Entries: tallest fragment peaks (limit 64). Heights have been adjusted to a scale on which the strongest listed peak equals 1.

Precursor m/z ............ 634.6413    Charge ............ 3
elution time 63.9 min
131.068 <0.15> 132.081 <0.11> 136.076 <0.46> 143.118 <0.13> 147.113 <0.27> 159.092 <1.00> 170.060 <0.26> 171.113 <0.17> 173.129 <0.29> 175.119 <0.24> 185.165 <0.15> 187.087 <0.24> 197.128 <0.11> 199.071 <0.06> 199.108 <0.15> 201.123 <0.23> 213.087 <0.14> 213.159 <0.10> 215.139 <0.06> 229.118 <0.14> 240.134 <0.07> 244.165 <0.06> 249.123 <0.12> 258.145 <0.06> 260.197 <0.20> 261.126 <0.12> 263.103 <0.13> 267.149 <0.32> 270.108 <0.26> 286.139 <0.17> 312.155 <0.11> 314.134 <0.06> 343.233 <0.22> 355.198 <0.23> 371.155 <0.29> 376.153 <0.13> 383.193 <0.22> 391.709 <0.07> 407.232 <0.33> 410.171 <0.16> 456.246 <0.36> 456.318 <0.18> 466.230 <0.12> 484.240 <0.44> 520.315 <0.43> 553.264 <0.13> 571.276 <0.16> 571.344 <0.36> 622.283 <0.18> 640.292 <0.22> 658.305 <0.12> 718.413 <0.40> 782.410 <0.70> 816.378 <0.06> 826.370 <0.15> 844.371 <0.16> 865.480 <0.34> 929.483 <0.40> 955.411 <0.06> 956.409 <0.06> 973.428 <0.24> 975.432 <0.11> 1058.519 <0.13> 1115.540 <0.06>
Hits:
* TPDGISSWEFFDIM(+15.99)LK (very high, 98%)
PTMs: oxidation on M14
Chemical formula: C88H128N18O27S
Error: +5.4 ppm
Explained intensity: 74%
Residues the ladder does not order: T1-P2, F11-D12
Interpreted peaks: 147.11 -> y1+, 159.09 -> imm. W, 171.11 -> a2+, 173.13 -> internal IS-CO, 199.11 -> b2+, 201.12 -> internal IS, 213.09 -> internal PD, 229.12 -> internal DI, 240.13 -> internal GIS-H2O, 258.15 -> internal GIS, 260.20 -> y2+, 261.13 -> internal IM(+15.99), 263.10 -> internal FD, 270.11 -> internal PDG, 286.14 -> a3+, 314.13 -> b3+, 343.23 -> y3-CH4SO+, 371.16 -> b4+, 376.15 -> internal DIM(+15.99), 383.19 -> y6-NH3++, 391.71 -> y6++, 407.23 -> y3+, 410.17 -> internal FFD, 456.25 -> a5+, 456.32 -> y4-CH4SO+, 466.23 -> b5-H2O+, 484.24 -> b5+, 520.32 -> y4+, 553.26 -> b6-H2O+, 571.28 -> b6+, 571.34 -> y5-CH4SO+, 640.29 -> b7-H2O+, 658.31 -> b7+, 718.41 -> y6-CH4SO+, 782.41 -> y6+, 826.37 -> b8-H2O+, 865.48 -> y7-CH4SO+, 929.48 -> y7+, 955.41 -> b9-H2O+, 956.41 -> b9-H2O+ iso1, 973.43 -> b9+, 1058.52 -> y8+

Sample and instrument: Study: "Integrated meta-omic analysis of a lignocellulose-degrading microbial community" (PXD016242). The sample: organism: SEM1b microbial consortium (Ruminiclostridium thermocellum, Coprothermobacter proteolyticus, Methanothermobacter thermautotrophicus and others); material: cells from culture; medium: spruce cellulose medium; time: 23 h. Proteins were cut into peptides with trypsin. The instrument in this experiment was Q Exactive; ions were fragmented by HCD.